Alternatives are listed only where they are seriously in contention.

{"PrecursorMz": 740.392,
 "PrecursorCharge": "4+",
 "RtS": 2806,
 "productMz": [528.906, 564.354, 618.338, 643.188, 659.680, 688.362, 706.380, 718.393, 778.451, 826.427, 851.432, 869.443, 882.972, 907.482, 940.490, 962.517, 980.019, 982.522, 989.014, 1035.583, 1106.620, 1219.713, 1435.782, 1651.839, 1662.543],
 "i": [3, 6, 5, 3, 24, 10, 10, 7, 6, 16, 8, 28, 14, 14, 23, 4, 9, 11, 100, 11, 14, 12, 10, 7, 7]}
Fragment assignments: 564.354 -> y4, 778.451 -> y6 +VD, 907.482 -> y7 +E, 1035.583 -> y8 +K, 1106.620 -> y9 +A, 1219.713 -> y10 +L, 1435.782 -> y12 +SE, 718.393 -> y12++, 1651.839 -> y14 +TD, 826.427 -> y14++, 882.972 -> y15++ +L, 940.490 -> y16++ +D, 989.014 -> y17++ +P, 659.680 -> y17+++, 706.380 -> b6, 869.443 -> b7 +Y, 982.522 -> b8 +L, 980.019 -> y17-H2O++, 688.362 -> b6-H2O, 851.432 -> b7-H2O
Ranking:
  KFETLSYLPDLTDSELAKEVDYLIR	confident
Modifications: none
Matched intensity: 94%
Backbone bonds with an ion: 13 of 24
Residues the ladder does not order: K1-S6, T12-D13, S14-E15, V20-D21, Y22-R25

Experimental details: The sample under study is from Arabidopsis thaliana. Sample conditions: material: rosette leaf, StrepTactin affinity eluate. The digest was prepared with trypsin. The instrument was Q Exactive.